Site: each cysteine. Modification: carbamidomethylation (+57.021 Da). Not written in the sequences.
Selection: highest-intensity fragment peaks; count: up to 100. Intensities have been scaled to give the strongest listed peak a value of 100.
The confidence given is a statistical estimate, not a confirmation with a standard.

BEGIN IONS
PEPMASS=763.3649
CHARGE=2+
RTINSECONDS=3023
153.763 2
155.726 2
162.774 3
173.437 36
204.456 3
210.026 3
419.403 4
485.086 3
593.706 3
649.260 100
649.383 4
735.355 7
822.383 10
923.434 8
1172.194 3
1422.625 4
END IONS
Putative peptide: VSDTSLTSPSTSESK
Est. probability: 0.60
Fragment annotation: 735.36 y7; 822.38 y8; 923.43 y9

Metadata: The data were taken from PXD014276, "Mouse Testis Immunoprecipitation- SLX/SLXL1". Organism(s): Mus musculus. Recorded for this sample: material: testis lysate; treatment: SLX/SLXL1 antibody immunoprecipitation. The peptides result from digestion with trypsin. Dissociation method: HCD.